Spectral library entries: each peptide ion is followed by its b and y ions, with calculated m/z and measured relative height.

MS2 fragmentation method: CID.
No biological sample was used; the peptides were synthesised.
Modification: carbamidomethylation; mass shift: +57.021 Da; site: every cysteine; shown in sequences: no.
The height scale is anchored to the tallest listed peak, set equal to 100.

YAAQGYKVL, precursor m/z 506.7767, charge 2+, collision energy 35
231.170	27	y2
235.108	48	b2
306.145	29	b3
354.208	3	y6++
359.265	31	y3
389.727	32	y7++
391.695	31	b7++
425.245	1	y8++
434.203	28	b4
441.229	96	b8++
491.225	10	b5
522.329	10	y4
579.350	60	y5
654.288	32	b6
707.409	29	y6
778.446	72	y7
782.383	57	b7
849.483	3	y8
881.452	100	b8

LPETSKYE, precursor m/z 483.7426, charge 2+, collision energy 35
211.144	4	b2
311.124	5	y2
340.187	3	b3
410.216	2	b7++
427.201	100	y7++
439.219	2	y3
441.234	2	b4
526.251	4	y4
627.298	10	y5
656.361	3	b6
756.341	12	y6
819.425	2	b7
853.394	5	y7

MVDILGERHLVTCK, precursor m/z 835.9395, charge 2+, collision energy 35
307.143	17	y2
346.143	19	b3
408.191	42	y3
457.742	4	b8++
459.227	7	b4
507.260	23	y4
526.271	9	b9++
550.287	4	y9++
572.311	6	b5
582.813	18	b10++
606.830	7	y10++
620.344	14	y5
629.333	2	b6
632.348	20	b11++
663.372	54	y11++
682.871	6	b12++
720.885	31	y12++
757.403	21	y6
758.375	11	b7
762.887	32	b13++
770.419	11	y13++
913.504	30	y7
914.476	31	b8
1042.546	10	y8
1051.535	18	b9
1099.568	47	y9
1164.619	44	b10
1212.652	18	y10
1263.688	100	b11
1325.736	3	y11
1364.735	16	b12
1440.763	4	y12
1524.766	3	b13

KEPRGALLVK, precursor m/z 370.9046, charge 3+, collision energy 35
147.113	9	y1
258.145	4	b2
359.265	4	y3
427.285	100	y8++
433.266	6	b8++
482.801	26	b9++
491.806	17	y9++

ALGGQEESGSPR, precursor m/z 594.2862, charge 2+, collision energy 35
175.119	2	y1
185.128	10	b2
242.150	6	b3
272.172	46	y2
299.171	4	b4
316.654	2	y6++
359.204	24	y3
381.175	1	y7++
416.225	33	y4
427.230	15	b5
445.204	5	y8++
473.715	4	y9++
502.226	77	y10++
503.257	67	y5
556.273	16	b6
558.768	24	y11++
632.300	49	y6
685.315	18	b7
761.342	65	y7
772.347	11	b8
829.369	11	b9
889.401	15	y8
916.401	26	b10
946.422	18	y9
1003.444	100	y10
1013.453	2	b11